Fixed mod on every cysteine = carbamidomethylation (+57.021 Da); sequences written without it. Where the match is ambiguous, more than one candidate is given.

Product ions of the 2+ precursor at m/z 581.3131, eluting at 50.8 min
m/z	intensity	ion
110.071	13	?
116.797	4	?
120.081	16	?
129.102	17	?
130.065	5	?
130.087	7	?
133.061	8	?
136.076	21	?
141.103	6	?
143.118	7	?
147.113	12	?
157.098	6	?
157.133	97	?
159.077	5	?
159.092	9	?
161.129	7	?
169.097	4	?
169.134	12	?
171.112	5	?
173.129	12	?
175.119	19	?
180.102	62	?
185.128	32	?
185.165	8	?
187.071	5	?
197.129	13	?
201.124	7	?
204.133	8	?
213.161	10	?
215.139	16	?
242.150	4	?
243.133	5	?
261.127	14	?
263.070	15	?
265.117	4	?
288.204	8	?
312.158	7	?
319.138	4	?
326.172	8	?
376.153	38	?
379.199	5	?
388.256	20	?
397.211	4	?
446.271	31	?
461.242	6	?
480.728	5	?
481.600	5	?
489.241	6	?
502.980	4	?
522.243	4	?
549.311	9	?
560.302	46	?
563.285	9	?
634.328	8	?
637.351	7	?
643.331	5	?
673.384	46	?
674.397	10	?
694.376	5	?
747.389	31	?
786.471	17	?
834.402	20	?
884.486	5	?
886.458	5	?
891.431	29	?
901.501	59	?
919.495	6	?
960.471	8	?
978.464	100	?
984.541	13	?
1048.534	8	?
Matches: unassigned
Measured neutral mass: 1160.612 Da

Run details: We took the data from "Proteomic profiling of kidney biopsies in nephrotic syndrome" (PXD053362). Taxon: Homo sapiens. Sample details: material: laser-microdissected kidney biopsy tissue (FFPE); clinical group: idiopathic nephrotic syndrome. Proteins were cut into peptides with trypsin. Fragmentation by HCD; spectra measured on Orbitrap Exploris 480.